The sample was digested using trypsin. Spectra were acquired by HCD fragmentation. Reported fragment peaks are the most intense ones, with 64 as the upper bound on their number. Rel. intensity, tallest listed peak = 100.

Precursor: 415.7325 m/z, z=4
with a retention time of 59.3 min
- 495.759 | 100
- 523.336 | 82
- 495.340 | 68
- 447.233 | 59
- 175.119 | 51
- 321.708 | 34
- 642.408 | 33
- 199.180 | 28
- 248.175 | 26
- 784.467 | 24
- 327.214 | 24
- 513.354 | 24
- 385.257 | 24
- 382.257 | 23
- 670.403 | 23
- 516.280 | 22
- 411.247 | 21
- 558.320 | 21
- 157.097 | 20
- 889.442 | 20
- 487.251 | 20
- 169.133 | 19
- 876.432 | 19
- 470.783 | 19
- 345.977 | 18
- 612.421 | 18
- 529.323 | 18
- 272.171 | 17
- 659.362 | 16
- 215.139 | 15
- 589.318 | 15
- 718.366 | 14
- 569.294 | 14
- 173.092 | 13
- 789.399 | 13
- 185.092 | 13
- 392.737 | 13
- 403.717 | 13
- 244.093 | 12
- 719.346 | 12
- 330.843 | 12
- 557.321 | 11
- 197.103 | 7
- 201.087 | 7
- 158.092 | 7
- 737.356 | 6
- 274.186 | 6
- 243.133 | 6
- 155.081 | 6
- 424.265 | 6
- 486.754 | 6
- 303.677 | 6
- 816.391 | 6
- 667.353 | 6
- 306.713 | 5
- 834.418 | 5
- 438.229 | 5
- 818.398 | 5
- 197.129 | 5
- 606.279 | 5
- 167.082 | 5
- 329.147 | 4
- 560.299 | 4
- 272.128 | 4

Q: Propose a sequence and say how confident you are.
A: LGRPVFPSAEQFRR [0.99]

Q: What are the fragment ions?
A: 175.119 [y1+ +R] | 303.677 [y4++ +QFR] | 403.717 [y6++ +AE] | 447.233 [y7++ +S] | 495.759 [y8++ +P] | 330.843 [y8+++] | 569.294 [y9++ +F] | 667.353 [y11++ +PV] | 516.280 [y13+++ +GR] | 327.214 [b3+ +LGR] | 424.265 [b4+ +P] | 523.336 [b5+ +V] | 670.403 [b6+ +F] | 158.092 [y1-NH3+] | 589.318 [y4-NH3+] | 718.366 [y5-NH3+] | 789.399 [y6-NH3+] | 876.432 [y7-NH3+] | 438.229 [y7-H2O++] | 486.754 [y8-H2O++] | 487.251 [y8-NH3++] | 495.340 [a5+] | 642.408 [a6+] | 157.097 [int(PS-CO)] | 167.082 [int(PS-H2O)] | 169.133 [int(PV-CO)] | 173.092 [int(AE-CO)] | 185.092 [int(PS)] | 197.129 [int(PV)] | 201.087 [int(AE)] | 329.147 [int(AEQ)]

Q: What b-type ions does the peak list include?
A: b3, b4, b5 and b6.

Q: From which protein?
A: Alpha-L-iduronidase (IDUA, F7E202), residues 490 to 503.